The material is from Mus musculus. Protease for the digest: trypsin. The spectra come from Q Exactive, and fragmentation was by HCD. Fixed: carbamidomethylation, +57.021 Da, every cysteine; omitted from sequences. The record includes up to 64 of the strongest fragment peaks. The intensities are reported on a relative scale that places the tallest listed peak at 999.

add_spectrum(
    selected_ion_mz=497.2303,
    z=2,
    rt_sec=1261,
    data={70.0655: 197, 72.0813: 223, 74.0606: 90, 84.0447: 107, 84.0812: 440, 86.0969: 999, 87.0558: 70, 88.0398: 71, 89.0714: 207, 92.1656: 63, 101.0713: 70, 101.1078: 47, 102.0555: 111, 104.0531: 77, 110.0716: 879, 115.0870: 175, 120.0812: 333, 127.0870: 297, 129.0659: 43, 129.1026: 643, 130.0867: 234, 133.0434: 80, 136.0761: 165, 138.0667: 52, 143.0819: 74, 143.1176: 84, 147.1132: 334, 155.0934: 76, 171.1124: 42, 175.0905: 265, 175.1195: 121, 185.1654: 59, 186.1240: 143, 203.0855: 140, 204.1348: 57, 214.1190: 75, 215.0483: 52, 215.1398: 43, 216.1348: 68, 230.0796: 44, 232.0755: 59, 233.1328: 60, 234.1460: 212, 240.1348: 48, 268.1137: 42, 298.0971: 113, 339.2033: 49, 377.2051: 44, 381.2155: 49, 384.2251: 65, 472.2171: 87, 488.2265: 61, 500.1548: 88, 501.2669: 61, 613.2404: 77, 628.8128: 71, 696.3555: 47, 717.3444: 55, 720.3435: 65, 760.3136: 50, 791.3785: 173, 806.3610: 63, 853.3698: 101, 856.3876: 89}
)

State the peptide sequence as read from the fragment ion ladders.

Precursor record: m/z 497.2303 | charge 2+ | neutral mass 992.446 Da.

From the C-terminus, the y series, with water plus one proton (19.018) as its origin:
y1 147.1132: +128.0954 = K
y2 234.1460: +87.0328 = S
y3 381.2155: +147.0695 = F
y? 696.3555: +315.1400 = a gap that could be E + W
y? 856.3876: +160.0321 = C(+57.02)
Going from the last y ion to the whole peptide (MH+): 137.07 = H

From the N-terminus, the b series, with one proton (1.007) as its origin:
b2 298.0971: +297.0898 = a gap that could be C(+57.02) + H
b4 500.1548: +202.0577 = a gap that could be A + M, or D + S
b5 613.2404: +113.0856 = L/I
b6 760.3136: +147.0732 = F
The whole peptide (MH+ - H2O) lies 215.13 above the last b ion, matching a gap that could be K + S

What the steps support is HC(202.0577 Da)LFSK; they leave the rest open. Read L as L or I.

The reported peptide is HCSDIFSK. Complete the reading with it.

202.0577: SD, 202.059 by calculation
Peptide mass: 992.439 Da (calculated).

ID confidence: firm
Matched peaks:
  84.08 imm. K-NH3
  86.10 imm. L/I
  88.04 imm. D
  101.11 imm. K
  110.07 imm. H
  120.08 imm. F
  129.10 y1-H2O
  130.09 y1-NH3
  133.04 imm. C(cam)
  147.11 y1
  216.13 y2-H2O
  234.15 y2
  298.10 b2
  381.22 y3
  488.23 precursor-H2O++
  500.15 b4
  613.24 b5
  696.36 y6
  760.31 b6
  856.39 y7